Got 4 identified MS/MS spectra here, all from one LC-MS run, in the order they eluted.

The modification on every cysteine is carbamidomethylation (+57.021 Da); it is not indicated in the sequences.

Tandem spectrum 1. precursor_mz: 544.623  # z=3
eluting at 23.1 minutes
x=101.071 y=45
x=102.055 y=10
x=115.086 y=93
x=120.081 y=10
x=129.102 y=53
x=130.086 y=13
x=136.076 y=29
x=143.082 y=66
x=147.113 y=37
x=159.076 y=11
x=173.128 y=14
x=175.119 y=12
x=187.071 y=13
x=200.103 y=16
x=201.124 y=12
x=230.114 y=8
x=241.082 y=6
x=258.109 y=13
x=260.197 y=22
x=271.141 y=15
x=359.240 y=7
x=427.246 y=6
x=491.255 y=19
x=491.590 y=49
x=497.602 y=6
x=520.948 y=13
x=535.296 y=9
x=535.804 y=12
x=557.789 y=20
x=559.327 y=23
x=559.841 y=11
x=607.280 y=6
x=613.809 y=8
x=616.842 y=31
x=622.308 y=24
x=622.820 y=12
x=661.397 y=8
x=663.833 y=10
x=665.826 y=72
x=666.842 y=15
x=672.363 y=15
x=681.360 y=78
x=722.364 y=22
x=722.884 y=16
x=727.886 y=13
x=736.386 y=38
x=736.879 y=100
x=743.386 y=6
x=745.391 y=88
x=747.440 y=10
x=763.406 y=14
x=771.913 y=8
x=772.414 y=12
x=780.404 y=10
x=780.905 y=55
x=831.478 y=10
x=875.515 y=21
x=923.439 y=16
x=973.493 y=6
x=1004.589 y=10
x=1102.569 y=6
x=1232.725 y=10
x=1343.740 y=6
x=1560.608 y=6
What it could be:
1. AAQEDLEKTKEELK (99%)
Modifications: none | Backbone bonds with an ion: 10 of 13 | Protein's organism: Homo sapiens | Precursor neutral mass: 1630.847 Da
Assigned peaks:
x=101.071 y=45 [imm. Q]
x=102.055 y=10 [imm. E]
x=115.086 y=93 [a(2)]
x=120.081 y=10 [?]
x=129.102 y=53 [y(1)-H2O]
x=130.086 y=13 [y(1)-NH3]
x=136.076 y=29 [?]
x=143.082 y=66 [b(2)]
x=147.113 y=37 [y(1)]
x=159.076 y=11 [?]
x=173.128 y=14 [?]
x=175.119 y=12 [?]
x=187.071 y=13 [?]
x=200.103 y=16 [int AQ]
x=201.124 y=12 [?]
x=230.114 y=8 [int QE-CO]
x=241.082 y=6 [?]
x=258.109 y=13 [int QE]
x=260.197 y=22 [y(2)]
x=271.141 y=15 [b(3)]
x=359.240 y=7 [?]
x=427.246 y=6 [?]
x=491.255 y=19 [?]
x=491.590 y=49 [?]
x=497.602 y=6 [?]
x=520.948 y=13 [?]
x=535.296 y=9 [?]
x=535.804 y=12 [?]
x=557.789 y=20 [b(10)++]
x=559.327 y=23 [y(9)++]
x=559.841 y=11 [?]
x=607.280 y=6 [?]
x=613.809 y=8 [b(11)-NH3++]
x=616.842 y=31 [y(10)++]
x=622.308 y=24 [b(11)++]
x=622.820 y=12 [?]
x=661.397 y=8 [?]
x=663.833 y=10 [?]
x=665.826 y=72 [?]
x=666.842 y=15 [?]
x=672.363 y=15 [y(11)-H2O++]
x=681.360 y=78 [y(11)++]
x=722.364 y=22 [?]
x=722.884 y=16 [?]
x=727.886 y=13 [?]
x=736.386 y=38 [y(12)-H2O++]
x=736.879 y=100 [y(12)-NH3++]
x=743.386 y=6 [b(13)++]
x=745.391 y=88 [y(12)++]
x=747.440 y=10 [?]
x=763.406 y=14 [?]
x=771.913 y=8 [y(13)-H2O++]
x=772.414 y=12 [y(13)-H2O++ isotope]
x=780.404 y=10 [?]
x=780.905 y=55 [y(13)++]
x=831.478 y=10 [?]
x=875.515 y=21 [y(7)]
x=923.439 y=16 [?]
x=973.493 y=6 [?]
x=1004.589 y=10 [?]
x=1102.569 y=6 [?]
x=1232.725 y=10 [?]
x=1343.740 y=6 [?]
x=1560.608 y=6 [?]

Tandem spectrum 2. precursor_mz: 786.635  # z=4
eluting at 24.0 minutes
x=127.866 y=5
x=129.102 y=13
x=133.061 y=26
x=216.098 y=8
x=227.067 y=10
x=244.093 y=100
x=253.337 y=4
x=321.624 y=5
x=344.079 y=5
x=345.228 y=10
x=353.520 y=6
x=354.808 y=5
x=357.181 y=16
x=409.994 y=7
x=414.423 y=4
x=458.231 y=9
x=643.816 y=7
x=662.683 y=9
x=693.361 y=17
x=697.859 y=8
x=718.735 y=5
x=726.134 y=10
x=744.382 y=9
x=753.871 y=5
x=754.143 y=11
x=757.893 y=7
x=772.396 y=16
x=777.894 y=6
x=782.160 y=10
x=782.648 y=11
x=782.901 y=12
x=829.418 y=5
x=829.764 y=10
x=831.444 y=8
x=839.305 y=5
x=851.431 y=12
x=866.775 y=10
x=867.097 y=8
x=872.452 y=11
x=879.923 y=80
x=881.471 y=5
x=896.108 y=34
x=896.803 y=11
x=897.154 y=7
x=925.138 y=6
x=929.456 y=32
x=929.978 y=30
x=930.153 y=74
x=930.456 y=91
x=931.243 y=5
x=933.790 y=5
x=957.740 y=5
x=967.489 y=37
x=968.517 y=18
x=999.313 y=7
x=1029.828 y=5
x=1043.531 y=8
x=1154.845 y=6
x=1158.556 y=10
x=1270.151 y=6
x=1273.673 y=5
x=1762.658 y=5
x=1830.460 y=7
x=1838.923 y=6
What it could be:
1. DQITAQKEEDKVGGTPSREQDAAQTDGLR (90%)
Modifications: none | Backbone bonds with an ion: 13 of 28 | Protein's organism: Homo sapiens | Precursor neutral mass: 3142.511 Da
Assigned peaks:
x=127.866 y=5 [?]
x=129.102 y=13 [?]
x=133.061 y=26 [?]
x=216.098 y=8 [a(2)]
x=227.067 y=10 [b(2)-NH3]
x=244.093 y=100 [b(2)]
x=253.337 y=4 [?]
x=321.624 y=5 [?]
x=344.079 y=5 [?]
x=345.228 y=10 [y(3)]
x=353.520 y=6 [?]
x=354.808 y=5 [?]
x=357.181 y=16 [b(3)]
x=409.994 y=7 [?]
x=414.423 y=4 [?]
x=458.231 y=9 [b(4)]
x=643.816 y=7 [b(11)++]
x=662.683 y=9 [y(19)+++]
x=693.361 y=17 [b(12)++]
x=697.859 y=8 [?]
x=718.735 y=5 [?]
x=726.134 y=10 [?]
x=744.382 y=9 [?]
x=753.871 y=5 [?]
x=754.143 y=11 [?]
x=757.893 y=7 [?]
x=772.396 y=16 [y(14)++]
x=777.894 y=6 [?]
x=782.160 y=10 [?]
x=782.648 y=11 [?]
x=782.901 y=12 [?]
x=829.418 y=5 [?]
x=829.764 y=10 [y(23)+++]
x=831.444 y=8 [y(8)]
x=839.305 y=5 [?]
x=851.431 y=12 [y(16)++]
x=866.775 y=10 [?]
x=867.097 y=8 [?]
x=872.452 y=11 [y(24)+++]
x=879.923 y=80 [y(17)++]
x=881.471 y=5 [?]
x=896.108 y=34 [y(25)+++]
x=896.803 y=11 [?]
x=897.154 y=7 [?]
x=925.138 y=6 [?]
x=929.456 y=32 [y(18)++]
x=929.978 y=30 [?]
x=930.153 y=74 [?]
x=930.456 y=91 [?]
x=931.243 y=5 [?]
x=933.790 y=5 [b(26)+++]
x=957.740 y=5 [?]
x=967.489 y=37 [y(27)+++]
x=968.517 y=18 [?]
x=999.313 y=7 [?]
x=1029.828 y=5 [?]
x=1043.531 y=8 [b(9)]
x=1154.845 y=6 [?]
x=1158.556 y=10 [b(10)]
x=1270.151 y=6 [?]
x=1273.673 y=5 [?]
x=1762.658 y=5 [?]
x=1830.460 y=7 [?]
x=1838.923 y=6 [?]

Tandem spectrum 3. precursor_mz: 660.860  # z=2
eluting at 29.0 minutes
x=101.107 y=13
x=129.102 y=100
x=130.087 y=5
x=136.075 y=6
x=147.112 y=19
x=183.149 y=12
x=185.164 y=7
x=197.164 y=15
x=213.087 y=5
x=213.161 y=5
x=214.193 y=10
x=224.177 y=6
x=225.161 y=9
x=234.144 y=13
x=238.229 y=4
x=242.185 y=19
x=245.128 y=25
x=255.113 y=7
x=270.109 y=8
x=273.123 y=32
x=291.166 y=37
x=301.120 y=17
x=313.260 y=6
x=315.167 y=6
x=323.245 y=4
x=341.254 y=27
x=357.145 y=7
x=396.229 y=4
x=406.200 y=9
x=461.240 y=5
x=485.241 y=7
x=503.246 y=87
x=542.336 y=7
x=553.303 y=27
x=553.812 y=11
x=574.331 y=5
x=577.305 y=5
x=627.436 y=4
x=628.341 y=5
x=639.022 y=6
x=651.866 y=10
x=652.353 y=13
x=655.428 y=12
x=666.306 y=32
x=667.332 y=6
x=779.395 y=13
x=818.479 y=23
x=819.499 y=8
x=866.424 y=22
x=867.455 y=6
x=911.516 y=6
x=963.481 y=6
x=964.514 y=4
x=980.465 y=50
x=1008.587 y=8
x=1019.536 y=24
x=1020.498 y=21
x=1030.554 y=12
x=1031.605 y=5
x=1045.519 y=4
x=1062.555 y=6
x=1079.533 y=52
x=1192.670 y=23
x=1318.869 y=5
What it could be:
1. KLVNSLYPDGSK (99%)
Modifications: none | Backbone bonds with an ion: 9 of 11 | Protein's organism: Homo sapiens | Precursor neutral mass: 1319.705 Da
Assigned peaks:
x=101.107 y=13 [a(1)]
x=129.102 y=100 [y(1)-H2O]
x=130.087 y=5 [y(1)-NH3]
x=136.075 y=6 [imm. Y]
x=147.112 y=19 [y(1)]
x=183.149 y=12 [?]
x=185.164 y=7 [int LV-CO]
x=197.164 y=15 [?]
x=213.087 y=5 [int PD]
x=213.161 y=5 [int LV]
x=214.193 y=10 [a(2)]
x=224.177 y=6 [b(2)-H2O]
x=225.161 y=9 [b(2)-NH3]
x=234.144 y=13 [y(2)]
x=238.229 y=4 [?]
x=242.185 y=19 [b(2)]
x=245.128 y=25 [?]
x=255.113 y=7 [?]
x=270.109 y=8 [int PDG]
x=273.123 y=32 [?]
x=291.166 y=37 [y(3)]
x=301.120 y=17 [?]
x=313.260 y=6 [a(3)]
x=315.167 y=6 [int NSL]
x=323.245 y=4 [b(3)-H2O]
x=341.254 y=27 [b(3)]
x=357.145 y=7 [?]
x=396.229 y=4 [?]
x=406.200 y=9 [?]
x=461.240 y=5 [int SLYP]
x=485.241 y=7 [y(5)-H2O]
x=503.246 y=87 [y(5)]
x=542.336 y=7 [b(5)]
x=553.303 y=27 [?]
x=553.812 y=11 [?]
x=574.331 y=5 [?]
x=577.305 y=5 [?]
x=627.436 y=4 [?]
x=628.341 y=5 [?]
x=639.022 y=6 [?]
x=651.866 y=10 [?]
x=652.353 y=13 [p-NH3++]
x=655.428 y=12 [?]
x=666.306 y=32 [y(6)]
x=667.332 y=6 [?]
x=779.395 y=13 [y(7)]
x=818.479 y=23 [b(7)]
x=819.499 y=8 [?]
x=866.424 y=22 [y(8)]
x=867.455 y=6 [?]
x=911.516 y=6 [?]
x=963.481 y=6 [?]
x=964.514 y=4 [?]
x=980.465 y=50 [y(9)]
x=1008.587 y=8 [?]
x=1019.536 y=24 [?]
x=1020.498 y=21 [?]
x=1030.554 y=12 [b(9)]
x=1031.605 y=5 [?]
x=1045.519 y=4 [?]
x=1062.555 y=6 [?]
x=1079.533 y=52 [y(10)]
x=1192.670 y=23 [?]
x=1318.869 y=5 [?]

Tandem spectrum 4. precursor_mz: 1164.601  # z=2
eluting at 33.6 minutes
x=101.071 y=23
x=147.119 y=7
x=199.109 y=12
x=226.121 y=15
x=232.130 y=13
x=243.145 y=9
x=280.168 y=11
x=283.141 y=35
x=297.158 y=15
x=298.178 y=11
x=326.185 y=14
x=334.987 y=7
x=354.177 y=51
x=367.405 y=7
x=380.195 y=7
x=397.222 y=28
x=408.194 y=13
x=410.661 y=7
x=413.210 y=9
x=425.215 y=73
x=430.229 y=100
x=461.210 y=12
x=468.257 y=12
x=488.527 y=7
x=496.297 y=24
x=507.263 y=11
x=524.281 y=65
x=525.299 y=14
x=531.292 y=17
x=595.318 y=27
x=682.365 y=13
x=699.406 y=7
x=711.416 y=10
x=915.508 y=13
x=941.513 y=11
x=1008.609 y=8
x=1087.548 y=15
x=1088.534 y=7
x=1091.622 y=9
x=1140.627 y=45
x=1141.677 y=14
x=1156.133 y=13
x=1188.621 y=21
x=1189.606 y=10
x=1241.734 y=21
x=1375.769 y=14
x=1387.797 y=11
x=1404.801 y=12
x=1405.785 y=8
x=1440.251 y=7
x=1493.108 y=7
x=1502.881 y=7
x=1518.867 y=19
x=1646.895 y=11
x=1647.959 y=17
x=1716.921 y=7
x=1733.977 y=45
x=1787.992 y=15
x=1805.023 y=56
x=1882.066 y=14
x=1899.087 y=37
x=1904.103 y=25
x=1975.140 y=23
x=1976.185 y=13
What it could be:
1. GPQAAVASQNYTPKPTVSTPTVN (90%)
Modifications: none | Backbone bonds with an ion: 9 of 22 | Protein's organism: Homo sapiens | Precursor neutral mass: 2327.187 Da
Assigned peaks:
x=101.071 y=23 [imm. Q]
x=147.119 y=7 [?]
x=199.109 y=12 [?]
x=226.121 y=15 [?]
x=232.130 y=13 [y(2)]
x=243.145 y=9 [?]
x=280.168 y=11 [?]
x=283.141 y=35 [b(3)]
x=297.158 y=15 [int PQA]
x=298.178 y=11 [int PTV]
x=326.185 y=14 [a(4)]
x=334.987 y=7 [?]
x=354.177 y=51 [b(4)]
x=367.405 y=7 [?]
x=380.195 y=7 [?]
x=397.222 y=28 [a(5)]
x=408.194 y=13 [b(5)-NH3]
x=410.661 y=7 [?]
x=413.210 y=9 [y(4)-NH3]
x=425.215 y=73 [b(5)]
x=430.229 y=100 [y(4)]
x=461.210 y=12 [?]
x=468.257 y=12 [?]
x=488.527 y=7 [?]
x=496.297 y=24 [?]
x=507.263 y=11 [b(6)-NH3]
x=524.281 y=65 [b(6)]
x=525.299 y=14 [?]
x=531.292 y=17 [?]
x=595.318 y=27 [b(7)]
x=682.365 y=13 [?]
x=699.406 y=7 [?]
x=711.416 y=10 [?]
x=915.508 y=13 [?]
x=941.513 y=11 [?]
x=1008.609 y=8 [?]
x=1087.548 y=15 [y(21)++]
x=1088.534 y=7 [?]
x=1091.622 y=9 [?]
x=1140.627 y=45 [y(11)]
x=1141.677 y=14 [?]
x=1156.133 y=13 [?]
x=1188.621 y=21 [?]
x=1189.606 y=10 [?]
x=1241.734 y=21 [?]
x=1375.769 y=14 [?]
x=1387.797 y=11 [?]
x=1404.801 y=12 [?]
x=1405.785 y=8 [?]
x=1440.251 y=7 [?]
x=1493.108 y=7 [?]
x=1502.881 y=7 [?]
x=1518.867 y=19 [?]
x=1646.895 y=11 [?]
x=1647.959 y=17 [?]
x=1716.921 y=7 [?]
x=1733.977 y=45 [?]
x=1787.992 y=15 [?]
x=1805.023 y=56 [?]
x=1882.066 y=14 [?]
x=1899.087 y=37 [?]
x=1904.103 y=25 [?]
x=1975.140 y=23 [?]
x=1976.185 y=13 [?]

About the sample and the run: Sampled organism(s): Homo sapiens. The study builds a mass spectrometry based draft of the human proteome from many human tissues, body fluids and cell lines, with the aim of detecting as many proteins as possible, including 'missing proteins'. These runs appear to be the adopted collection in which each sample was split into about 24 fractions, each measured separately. Fragmented by HCD.